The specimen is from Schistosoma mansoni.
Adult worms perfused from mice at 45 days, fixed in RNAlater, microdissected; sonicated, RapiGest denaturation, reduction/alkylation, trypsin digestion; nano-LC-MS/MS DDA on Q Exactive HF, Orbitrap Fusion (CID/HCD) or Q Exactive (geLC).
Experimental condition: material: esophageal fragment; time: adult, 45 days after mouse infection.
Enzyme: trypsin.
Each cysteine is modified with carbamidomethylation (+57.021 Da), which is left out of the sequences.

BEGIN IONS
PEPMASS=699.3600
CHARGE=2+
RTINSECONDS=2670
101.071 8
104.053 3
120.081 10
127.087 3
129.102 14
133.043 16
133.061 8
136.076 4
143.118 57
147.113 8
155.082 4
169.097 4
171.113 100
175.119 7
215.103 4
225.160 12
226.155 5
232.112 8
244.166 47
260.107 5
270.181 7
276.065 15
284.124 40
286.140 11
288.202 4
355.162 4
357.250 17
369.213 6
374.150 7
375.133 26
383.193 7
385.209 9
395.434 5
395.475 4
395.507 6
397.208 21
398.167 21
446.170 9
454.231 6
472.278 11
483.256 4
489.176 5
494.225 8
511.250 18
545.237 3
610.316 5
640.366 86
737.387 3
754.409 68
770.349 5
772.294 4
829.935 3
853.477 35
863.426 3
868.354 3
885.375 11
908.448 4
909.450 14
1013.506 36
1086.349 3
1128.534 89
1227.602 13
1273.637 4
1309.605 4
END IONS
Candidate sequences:
1. VAVDCVNPADLPK: 99%
PTMs: only the fixed ones
Monoisotopic mass: 1396.7021 Da
Intensity explained: 81%
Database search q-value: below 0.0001
From protein: Tr-type G domain-containing protein (A0A5K4F8X9)
Protein positions: 499-511
Observed mass: 1396.705 Da
Residues the ladder does not order: V1-A2, P8-A9
Fragment assignments: y1-H2O+ = 129.102 | C(cam) immonium = 133.043 | a2+ = 143.118 | y1+ = 147.113 | int. PA = 169.097 | b2+ = 171.113 | int. VD = 215.103 | y2-H2O+ = 226.155 | int. CV-CO = 232.112 | y2+ = 244.166 | int. CV = 260.107 | b3+ = 270.181 | int. DC = 276.065 | int. PAD = 284.124 | int. AVD = 286.140 | y3+ = 357.250 | int. CVN = 374.150 | int. VDC = 375.133 | b4+ = 385.209 | int. PADL = 397.208 | int. NPAD = 398.167 | int. AVDC = 446.170 | y4+ = 472.278 | int. DCVN = 489.176 | b5+ = 545.237 | y6+ = 640.366 | y7-NH3+ = 737.387 | y7+ = 754.409 | y8+ = 853.477 | y9+ = 1013.506 | y10+ = 1128.534 | y11+ = 1227.602